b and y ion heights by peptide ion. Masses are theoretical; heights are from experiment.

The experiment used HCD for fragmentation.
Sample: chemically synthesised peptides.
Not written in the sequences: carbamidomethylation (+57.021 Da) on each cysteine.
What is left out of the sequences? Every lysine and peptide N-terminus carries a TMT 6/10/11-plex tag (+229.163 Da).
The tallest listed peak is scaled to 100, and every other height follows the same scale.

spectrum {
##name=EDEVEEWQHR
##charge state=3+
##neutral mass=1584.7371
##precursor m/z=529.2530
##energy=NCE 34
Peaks
156.593 ... 3 = y2(2+)
175.119 ... 18 = y1
312.178 ... 22 = y2
313.662 ... 9 = y4(2+)
359.213 ... 4 = b1
378.183 ... 5 = y5(2+)
440.236 ... 29 = y3
442.704 ... 4 = y6(2+)
474.240 ... 34 = b2
492.238 ... 2 = y7(2+)
603.282 ... 100 = b3
626.316 ... 40 = y4
702.351 ... 44 = b4
755.358 ... 33 = y5
831.393 ... 27 = b5
884.401 ... 27 = y6
960.436 ... 20 = b6
983.469 ... 1 = y7
1146.515 ... 2 = b7
1274.574 ... 2 = b8
}

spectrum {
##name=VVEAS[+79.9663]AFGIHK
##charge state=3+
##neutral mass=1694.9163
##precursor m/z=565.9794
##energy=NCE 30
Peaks
257.171 ... 100 = y2(2+)
313.713 ... 19 = y3(2+)
329.239 ... 7 = b1
342.224 ... 39 = y4(2+)
376.276 ... 56 = y1
415.758 ... 12 = y5(2+)
428.307 ... 4 = b2
451.276 ... 13 = y6(2+)
513.335 ... 81 = y2
557.350 ... 11 = b3
626.419 ... 6 = y3
660.831 ... 3 = b10(2+)
683.440 ... 13 = y4
1013.491 ... 3 = b7
1070.512 ... 3 = b8
}

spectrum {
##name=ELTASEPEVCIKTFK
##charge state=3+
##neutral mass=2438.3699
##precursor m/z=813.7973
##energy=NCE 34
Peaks
359.213 ... 55 = b1
376.276 ... 28 = y1
472.297 ... 35 = b2
491.328 ... 15 = y4(2+)
523.344 ... 19 = y2
547.871 ... 13 = y5(2+)
573.345 ... 32 = b3
624.392 ... 29 = y3
627.886 ... 26 = y6(2+)
644.382 ... 27 = b4
677.420 ... 33 = y7(2+)
731.414 ... 21 = b5
790.468 ... 100 = y9(2+)
854.989 ... 9 = y10(2+)
860.456 ... 71 = b6
898.505 ... 21 = y11(2+)
908.500 ... 17 = b12(2+)
934.024 ... 20 = y12(2+)
959.024 ... 4 = b13(2+)
981.650 ... 21 = y4
984.547 ... 21 = y13(2+)
1032.558 ... 5 = b14(2+)
1041.089 ... 18 = y14(2+)
1086.552 ... 14 = b8
1094.734 ... 5 = y5
1185.620 ... 7 = b9
1254.764 ... 11 = y6
1579.928 ... 5 = y9
}

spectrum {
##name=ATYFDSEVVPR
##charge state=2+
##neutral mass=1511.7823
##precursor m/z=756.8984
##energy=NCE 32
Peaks
175.119 ... 32 = y1
272.172 ... 26 = y2
301.207 ... 20 = b1
402.255 ... 19 = b2
470.309 ... 28 = y4
565.318 ... 14 = b3
686.383 ... 100 = y6
827.414 ... 75 = b5
914.446 ... 8 = b6
948.479 ... 18 = y8
1043.488 ... 54 = b7
1111.542 ... 22 = y9
1142.557 ... 35 = b8
1212.589 ... 41 = y10
1241.625 ... 33 = b9
1338.678 ... 7 = b10
}

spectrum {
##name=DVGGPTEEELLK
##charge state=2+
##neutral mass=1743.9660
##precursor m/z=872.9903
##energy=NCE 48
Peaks
345.197 ... 100 = b1
376.276 ... 26 = y1
444.266 ... 16 = b2
489.360 ... 10 = y2
501.287 ... 19 = b3
558.308 ... 18 = b4
602.444 ... 5 = y3
655.361 ... 2 = b5
731.486 ... 2 = y4
756.409 ... 4 = b6
860.529 ... 1 = y5
885.452 ... 6 = b7
1014.494 ... 5 = b8
1143.537 ... 4 = b9
}

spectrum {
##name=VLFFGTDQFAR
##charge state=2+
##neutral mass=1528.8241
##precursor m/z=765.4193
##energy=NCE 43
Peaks
175.119 ... 65 = y1
246.156 ... 11 = y2
329.239 ... 100 = b1
393.224 ... 9 = y3
442.323 ... 56 = b2
521.283 ... 71 = y4
589.391 ... 37 = b3
636.310 ... 5 = y5
736.460 ... 11 = b4
793.481 ... 9 = b5
794.379 ... 7 = y7
894.529 ... 3 = b6
941.448 ... 7 = y8
1009.556 ... 11 = b7
1088.516 ... 9 = y9
1137.614 ... 3 = b8
1201.600 ... 12 = y10
1355.720 ... 2 = b10
}

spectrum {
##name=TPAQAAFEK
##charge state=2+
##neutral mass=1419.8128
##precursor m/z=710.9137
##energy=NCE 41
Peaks
331.218 ... 100 = b1
376.276 ... 72 = y1
428.271 ... 2 = b2
499.308 ... 22 = b3
505.318 ... 41 = y2
627.366 ... 36 = b4
652.387 ... 49 = y3
698.403 ... 24 = b5
723.424 ... 41 = y4
769.441 ... 18 = b6
794.461 ... 34 = y5
916.509 ... 7 = b7
922.520 ... 10 = y6
993.557 ... 10 = y7
1045.552 ... 5 = b8
1090.609 ... 30 = y8
}

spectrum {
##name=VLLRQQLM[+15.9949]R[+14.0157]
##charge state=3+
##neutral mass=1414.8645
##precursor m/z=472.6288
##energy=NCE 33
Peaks
189.135 ... 74 = y1
329.239 ... 36 = b1
336.170 ... 8 = y2
356.258 ... 54 = b4(2+)
420.287 ... 13 = b5(2+)
442.323 ... 100 = b2
449.254 ... 19 = y3
484.316 ... 43 = b6(2+)
540.858 ... 46 = b7(2+)
544.324 ... 9 = y8(2+)
555.407 ... 38 = b3
577.313 ... 11 = y4
614.376 ... 23 = b8(2+)
705.371 ... 7 = y5
711.508 ... 4 = b4
}